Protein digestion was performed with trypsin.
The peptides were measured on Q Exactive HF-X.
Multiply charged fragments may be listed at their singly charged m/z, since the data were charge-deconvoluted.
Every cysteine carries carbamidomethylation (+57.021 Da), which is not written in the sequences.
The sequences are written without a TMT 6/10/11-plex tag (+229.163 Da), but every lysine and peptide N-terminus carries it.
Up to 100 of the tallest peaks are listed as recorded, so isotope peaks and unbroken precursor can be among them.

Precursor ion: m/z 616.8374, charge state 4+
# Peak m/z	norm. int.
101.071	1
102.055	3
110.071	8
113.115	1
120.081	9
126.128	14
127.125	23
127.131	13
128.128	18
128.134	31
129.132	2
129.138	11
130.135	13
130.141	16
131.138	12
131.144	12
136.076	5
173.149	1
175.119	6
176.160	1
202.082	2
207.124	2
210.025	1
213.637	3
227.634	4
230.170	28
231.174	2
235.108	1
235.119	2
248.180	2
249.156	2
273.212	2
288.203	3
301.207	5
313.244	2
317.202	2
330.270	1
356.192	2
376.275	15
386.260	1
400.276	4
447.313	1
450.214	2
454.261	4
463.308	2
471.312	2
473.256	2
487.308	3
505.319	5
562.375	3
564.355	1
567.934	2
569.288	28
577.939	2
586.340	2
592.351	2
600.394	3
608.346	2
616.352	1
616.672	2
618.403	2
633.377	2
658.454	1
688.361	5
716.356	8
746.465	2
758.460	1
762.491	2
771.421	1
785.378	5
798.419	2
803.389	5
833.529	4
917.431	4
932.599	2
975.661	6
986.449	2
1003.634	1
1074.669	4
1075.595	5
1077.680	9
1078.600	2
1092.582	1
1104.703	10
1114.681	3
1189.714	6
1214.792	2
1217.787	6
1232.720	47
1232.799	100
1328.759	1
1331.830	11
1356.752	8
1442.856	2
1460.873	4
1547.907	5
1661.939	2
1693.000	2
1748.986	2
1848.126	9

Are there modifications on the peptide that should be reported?
No, there is none to report.

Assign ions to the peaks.
ion	m/z
y1 +K	376.275
y2 +E	505.319
y4 +KL	975.661
y5 +E	1104.703
y6 +L	1217.787
y7 +N	1331.830
y8 +E	1460.873
y9 +S	1547.907
y10 +N	1661.939
y11 +S	1748.986
b1 +S	317.202
b2 +H	454.261
b2 2+	227.634
b3 +D	569.288
b4 +F	716.356
b5 +S	803.389
b6 +N	917.431
y2-H2O	487.308
y3-H2O	600.394
y8-H2O	1442.856
b5-H2O	785.378
b6-H2O 2+	450.214
b7-H2O	986.449
a4	688.361
immonium E	102.055
immonium H	110.071
immonium F	120.081
cleaved tag	230.170
tag reporter	126.128
tag reporter	127.125
tag reporter	127.131
tag reporter	128.128
tag reporter	128.134
tag reporter	129.132
tag reporter	129.138
tag reporter	130.135
tag reporter	130.141
tag reporter	131.138
tag reporter	131.144
cleaved tag iso1	231.174

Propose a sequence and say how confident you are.
SHDFSNSENLEKLEK
P(correct): 0.99

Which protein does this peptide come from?
Protein mono-ADP-ribosyltransferase PARP12 (PARP12, Q9H0J9), residues 198 to 212.

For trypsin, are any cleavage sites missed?
1, C-terminal to K12.

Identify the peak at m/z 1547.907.
m/z 1547.907 is assigned as y9, that is, the last 9 residues (SENLEKLEK), charge 1+.

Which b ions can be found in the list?
b1, b2, b3, b4, b5 and b6.